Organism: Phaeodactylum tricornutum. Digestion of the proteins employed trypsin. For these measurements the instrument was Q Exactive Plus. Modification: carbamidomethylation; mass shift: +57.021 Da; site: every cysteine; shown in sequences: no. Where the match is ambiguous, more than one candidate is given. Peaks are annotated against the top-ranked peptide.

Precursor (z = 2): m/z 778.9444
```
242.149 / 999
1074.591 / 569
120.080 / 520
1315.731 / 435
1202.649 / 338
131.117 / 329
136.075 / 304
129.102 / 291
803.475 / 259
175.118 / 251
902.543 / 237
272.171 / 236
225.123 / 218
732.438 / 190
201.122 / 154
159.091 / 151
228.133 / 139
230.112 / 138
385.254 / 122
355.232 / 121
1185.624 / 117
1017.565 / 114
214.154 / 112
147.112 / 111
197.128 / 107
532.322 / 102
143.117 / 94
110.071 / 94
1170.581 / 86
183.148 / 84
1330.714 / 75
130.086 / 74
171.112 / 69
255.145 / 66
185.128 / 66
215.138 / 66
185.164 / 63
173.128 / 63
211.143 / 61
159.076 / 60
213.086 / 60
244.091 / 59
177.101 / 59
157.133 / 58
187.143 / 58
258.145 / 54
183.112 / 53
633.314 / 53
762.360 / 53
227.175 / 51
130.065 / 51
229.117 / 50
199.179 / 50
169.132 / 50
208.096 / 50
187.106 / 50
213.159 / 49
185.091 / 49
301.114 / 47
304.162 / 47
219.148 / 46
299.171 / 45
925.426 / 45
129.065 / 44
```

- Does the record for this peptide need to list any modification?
  Modifications to report: none.

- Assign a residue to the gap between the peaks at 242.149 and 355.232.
  The spacing comes out at 113.083. That corresponds to leucine or isoleucine (L/I), residue mass 113.084.

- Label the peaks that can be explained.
  175.118 y1; 272.171 y2; 385.254 y3; 532.322 y4; 732.438 y6; 803.475 y7; 902.543 y8; 1017.565 y9; 1074.591 y10; 1202.649 y11; 1315.731 y12; 242.149 b2; 355.232 b3; 255.145 y2-17; 1185.624 y11-17; 225.123 b2-17; 214.154 a2; 143.117 internal VA-28; 159.076 internal AS; 171.112 internal VA; 173.128 internal SL-28; 183.112 internal SL-18; 183.148 internal LP-28; 201.122 internal SL; 211.143 internal LP; 258.145 internal VAS; 299.171 internal LQG; 301.114 internal QGD; 120.080 immonium F

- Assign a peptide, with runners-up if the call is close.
  LQLQGDVASLFLPR (confidence 99%)

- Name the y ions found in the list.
  y1, y2, y3, y4, y6, y7, y8, y9, y10, y11 and y12.

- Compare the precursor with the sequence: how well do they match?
  The expected m/z is 778.9434, making the error +1.3 ppm.

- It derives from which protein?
  Exocyst subunit Exo70 family protein (PHATRDRAFT_47327, B7G2Z1), residues 728 to 741.